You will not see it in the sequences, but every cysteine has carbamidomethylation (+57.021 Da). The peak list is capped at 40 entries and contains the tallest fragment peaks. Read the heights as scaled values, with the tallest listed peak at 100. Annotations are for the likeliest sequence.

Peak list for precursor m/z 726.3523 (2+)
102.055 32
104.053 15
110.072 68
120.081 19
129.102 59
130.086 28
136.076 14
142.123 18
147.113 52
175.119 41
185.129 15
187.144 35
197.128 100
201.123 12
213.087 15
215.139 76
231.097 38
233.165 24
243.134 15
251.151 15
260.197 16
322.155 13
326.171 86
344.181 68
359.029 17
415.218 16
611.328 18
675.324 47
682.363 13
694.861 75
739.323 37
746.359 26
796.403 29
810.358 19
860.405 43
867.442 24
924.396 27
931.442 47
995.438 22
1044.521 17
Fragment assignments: [(175.119, "y1"), (322.155, "y2"), (739.323, "y6"), (810.358, "y7"), (924.396, "y8"), (995.438, "y9"), (215.139, "b2"), (344.181, "b3"), (675.324, "y6-CH4SO"), (746.359, "y7-CH4SO"), (860.405, "y8-CH4SO"), (931.442, "y9-CH4SO"), (1044.521, "y10-CH4SO"), (197.128, "b2-H2O"), (326.171, "b3-H2O"), (187.144, "a2"), (415.218, "int. TELA"), (102.055, "imm. E"), (104.053, "imm. M")]
Potential peptides: {"LTELANAGM[+15.9949]NVM[+15.9949]R": 0.99}
Modified residues: oxidation on M9 and oxidation on M12 | Formula: C58H102N18O21S2 | Calculated monoisotopic mass: 1450.6908 Da | Mass error: -0.5 ppm | Share of listed intensity explained: 57% | Protein's organism: Aliivibrio salmonicida | Measured neutral mass: 1450.690 Da | Order not fixed by the main ion series: L1-T2, G8-V11

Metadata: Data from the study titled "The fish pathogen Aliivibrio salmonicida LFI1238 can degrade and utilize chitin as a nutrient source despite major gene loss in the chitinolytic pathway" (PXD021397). The analysed material came from Aliivibrio salmonicida LFI1238. The sample: strain: LFI1238; medium: minimal medium with 1% beta-chitin as sole carbon source; time: mid-exponential phase. Enzymatic digestion was performed using trypsin. Spectra were recorded on Q Exactive using HCD fragmentation.